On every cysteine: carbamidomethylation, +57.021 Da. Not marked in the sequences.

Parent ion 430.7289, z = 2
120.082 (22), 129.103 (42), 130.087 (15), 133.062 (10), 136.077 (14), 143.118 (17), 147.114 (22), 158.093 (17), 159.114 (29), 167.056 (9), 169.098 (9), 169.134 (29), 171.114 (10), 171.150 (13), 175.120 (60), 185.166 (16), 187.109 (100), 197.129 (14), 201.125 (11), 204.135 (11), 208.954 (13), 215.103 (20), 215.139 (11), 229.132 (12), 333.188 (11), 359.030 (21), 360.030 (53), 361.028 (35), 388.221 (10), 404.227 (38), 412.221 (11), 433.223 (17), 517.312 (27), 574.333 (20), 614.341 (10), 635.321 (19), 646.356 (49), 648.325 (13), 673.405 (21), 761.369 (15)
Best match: DVEIASAR, 0.98
Modified residues: none; Intensity explained: 37%; Bonds covered: 5 of 7; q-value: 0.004; Measured neutral mass: 859.443 Da; Residues the ladder does not order: D1-V2, S6-A7
Annotated peaks:
120.082 22 n/a
129.103 42 n/a
130.087 15 n/a
133.062 10 n/a
136.077 14 n/a
143.118 17 n/a
147.114 22 n/a
158.093 17 y1-NH3
159.114 29 n/a
167.056 9 n/a
169.098 9 n/a
169.134 29 n/a
171.114 10 n/a
171.150 13 n/a
175.120 60 y1
185.166 16 n/a
187.109 100 a2
197.129 14 n/a
201.125 11 n/a
204.135 11 n/a
208.954 13 n/a
215.103 20 b2
215.139 11 n/a
229.132 12 y2-NH3
333.188 11 y3
359.030 21 n/a
360.030 53 n/a
361.028 35 n/a
388.221 10 n/a
404.227 38 y4
412.221 11 n/a
433.223 17 n/a
517.312 27 y5
574.333 20 n/a
614.341 10 n/a
635.321 19 n/a
646.356 49 y6
648.325 13 n/a
673.405 21 n/a
761.369 15 n/a

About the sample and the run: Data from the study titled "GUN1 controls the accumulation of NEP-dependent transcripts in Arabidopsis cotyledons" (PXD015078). Taxon: Arabidopsis thaliana. Conditions of this sample: strain: Col-0; genotype: wild type; material: seedlings (cotyledons); treatment: none (no lincomycin); time: 6 days after sowing; extract: soluble protein fraction. Peptides were produced with trypsin as the protease. Spectra were acquired on Q Exactive.